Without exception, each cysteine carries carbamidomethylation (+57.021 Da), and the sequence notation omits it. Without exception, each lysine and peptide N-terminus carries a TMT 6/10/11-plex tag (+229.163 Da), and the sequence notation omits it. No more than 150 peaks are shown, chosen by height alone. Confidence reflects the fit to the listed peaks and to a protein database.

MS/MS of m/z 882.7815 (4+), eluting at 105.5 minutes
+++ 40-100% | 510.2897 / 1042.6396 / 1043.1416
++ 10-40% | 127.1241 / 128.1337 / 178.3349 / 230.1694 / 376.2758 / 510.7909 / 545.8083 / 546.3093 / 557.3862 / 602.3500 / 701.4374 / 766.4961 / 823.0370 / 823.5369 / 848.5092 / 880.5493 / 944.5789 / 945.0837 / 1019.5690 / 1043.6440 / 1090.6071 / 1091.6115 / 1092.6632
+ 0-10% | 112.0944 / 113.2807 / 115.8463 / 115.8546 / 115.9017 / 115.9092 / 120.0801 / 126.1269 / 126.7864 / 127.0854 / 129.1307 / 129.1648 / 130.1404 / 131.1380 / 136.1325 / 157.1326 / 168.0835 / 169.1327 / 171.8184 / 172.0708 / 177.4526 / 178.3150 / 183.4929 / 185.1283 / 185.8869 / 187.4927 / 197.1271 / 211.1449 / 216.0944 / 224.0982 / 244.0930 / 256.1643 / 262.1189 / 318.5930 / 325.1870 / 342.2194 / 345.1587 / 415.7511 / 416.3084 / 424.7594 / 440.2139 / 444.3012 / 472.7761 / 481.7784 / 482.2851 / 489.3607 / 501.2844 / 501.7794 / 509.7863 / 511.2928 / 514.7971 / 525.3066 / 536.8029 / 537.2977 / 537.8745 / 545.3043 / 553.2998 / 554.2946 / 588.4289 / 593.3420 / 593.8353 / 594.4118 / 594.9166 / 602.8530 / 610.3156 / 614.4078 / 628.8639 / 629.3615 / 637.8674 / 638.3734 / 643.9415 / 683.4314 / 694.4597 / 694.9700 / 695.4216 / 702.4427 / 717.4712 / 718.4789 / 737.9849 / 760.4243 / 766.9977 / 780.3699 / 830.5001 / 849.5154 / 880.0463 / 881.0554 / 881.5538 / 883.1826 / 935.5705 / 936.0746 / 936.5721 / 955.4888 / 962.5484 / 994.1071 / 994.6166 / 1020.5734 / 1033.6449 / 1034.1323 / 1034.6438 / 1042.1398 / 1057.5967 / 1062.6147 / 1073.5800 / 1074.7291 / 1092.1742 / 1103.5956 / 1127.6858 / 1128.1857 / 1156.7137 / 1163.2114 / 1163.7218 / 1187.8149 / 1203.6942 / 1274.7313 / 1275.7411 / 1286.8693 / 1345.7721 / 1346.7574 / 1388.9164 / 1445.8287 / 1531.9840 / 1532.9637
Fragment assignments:
120.0801 F immonium
126.1269 tag reporter
127.1241 tag reporter
128.1337 tag reporter
129.1307 tag reporter
130.1404 tag reporter
131.1380 tag reporter
157.1326 internal AL-CO
169.1327 internal VP-CO
172.0708 internal NG
185.1283 internal AL
197.1271 internal VP
230.1694 tag ion
244.0930 internal QD
256.1643 internal ALA
262.1189 internal FN
325.1870 internal PVQ
376.2758 y1
416.3084 a2
440.2139 internal PVQD
444.3012 b2
489.3607 y2
553.2998 internal PVQDL
557.3862 b3
588.4289 y3
594.4118 y6²⁺
594.9166 y6²⁺ M+1
610.3156 internal PVQDLG
614.4078 b4
643.9415 y7²⁺
683.4314 b5-H2O
701.4374 b5
702.4427 b5 M+1
717.4712 y4
718.4789 y4 M+1
737.9849 y9²⁺
766.4961 y10²⁺
766.9977 y10²⁺ M+1
823.0370 y11²⁺
823.5369 y11²⁺ M+1
830.5001 b6-H2O
848.5092 b6
849.5154 b6 M+1
880.5493 y12²⁺
881.0554 y12²⁺ M+1
881.5538 y12²⁺ M+2
935.5705 y13-H2O²⁺
936.0746 y13-NH3²⁺
936.5721 y13-NH3²⁺ M+1
944.5789 y13²⁺
945.0837 y13²⁺ M+1
962.5484 b7
994.1071 y14²⁺
994.6166 y14²⁺ M+1
1019.5690 b8
1020.5734 b8 M+1
1033.6449 y15-H2O²⁺
1034.1323 y15-NH3²⁺
1042.6396 y15²⁺
1043.1416 y15²⁺ M+1
1043.6440 y15²⁺ M+2
1062.6147 a9
1073.5800 b9-NH3
1074.7291 y5
1090.6071 b9
1091.6115 b9 M+1
1092.1742 y16²⁺
1127.6858 y17²⁺
1128.1857 y17²⁺ M+1
1163.2114 y18²⁺
1163.7218 y18²⁺ M+1
1187.8149 y6
1203.6942 b10
1274.7313 b11
1275.7411 b11 M+1
1286.8693 y7
1345.7721 b12
1531.9840 y10
Best hit: TIIGSFNGALAAVPVQDLGSTVIKEVLK (0.99)
Calculated mass: 3527.0947 Da
Error: +0.6 ppm
Matched intensity: 64%
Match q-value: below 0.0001
Species: Homo sapiens
Observed mass: 3527.097 Da
Order taken from the database: T1-I2, S20-T21

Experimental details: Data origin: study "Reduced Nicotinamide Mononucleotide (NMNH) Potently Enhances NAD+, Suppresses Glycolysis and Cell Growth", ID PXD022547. The analysed material came from Homo sapiens. Conditions of this sample: material: cultured cells. The proteins underwent trypsin digestion. The instrument was Orbitrap Fusion Lumos, and the fragmentation method was HCD.